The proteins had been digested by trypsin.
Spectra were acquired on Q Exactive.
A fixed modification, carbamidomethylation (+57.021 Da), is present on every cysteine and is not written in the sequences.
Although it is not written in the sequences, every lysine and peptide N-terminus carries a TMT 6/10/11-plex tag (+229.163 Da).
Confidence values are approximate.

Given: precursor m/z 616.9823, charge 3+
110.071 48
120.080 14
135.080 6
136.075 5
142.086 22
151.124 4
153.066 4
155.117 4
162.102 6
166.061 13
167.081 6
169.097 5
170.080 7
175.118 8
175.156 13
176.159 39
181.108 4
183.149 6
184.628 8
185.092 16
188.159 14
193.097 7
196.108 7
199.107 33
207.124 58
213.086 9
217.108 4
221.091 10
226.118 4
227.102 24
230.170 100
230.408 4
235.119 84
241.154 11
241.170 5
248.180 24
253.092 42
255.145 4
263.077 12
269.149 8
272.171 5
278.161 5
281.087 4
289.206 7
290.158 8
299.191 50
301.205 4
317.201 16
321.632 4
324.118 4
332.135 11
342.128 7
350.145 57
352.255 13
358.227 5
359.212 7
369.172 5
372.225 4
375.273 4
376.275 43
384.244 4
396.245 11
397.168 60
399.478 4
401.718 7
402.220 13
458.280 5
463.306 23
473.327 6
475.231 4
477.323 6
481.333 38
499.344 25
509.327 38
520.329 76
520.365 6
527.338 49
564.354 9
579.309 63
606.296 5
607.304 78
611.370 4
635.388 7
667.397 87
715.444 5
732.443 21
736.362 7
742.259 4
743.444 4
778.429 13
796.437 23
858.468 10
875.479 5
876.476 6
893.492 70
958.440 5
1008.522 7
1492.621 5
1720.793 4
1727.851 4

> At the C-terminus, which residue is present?
Lysine (K)

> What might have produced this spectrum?
S[Phospho]PIPHDPEFGSK (99%)

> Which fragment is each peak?
230.170  cleaved tag
667.397  y4
607.304  b3
520.329  y3
893.492  y6
579.309  a3
397.168  b1
350.145  internal PHD
110.071  Imm-H
376.275  y1
509.327  b3-H3PO4
463.306  y2
796.437  y5
120.080  Imm-F
778.429  y5-H2O
396.245  b2-H3PO4
858.468  b6-H3PO4
342.128  internal DPE
1008.522  y7
369.172  a1
875.479  y6-H2O
743.444  b5-H3PO4
372.225  b5-H3PO4^2
324.118  internal DPE-H2O

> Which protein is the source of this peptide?
Forkhead box protein K1 (FOXK1, P85037), residues 445 to 456.

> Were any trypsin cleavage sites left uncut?
No site was missed.

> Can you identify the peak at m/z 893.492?
What appears at m/z 893.492 is y6, namely the last 6 residues (PEFGSK), charge 1+.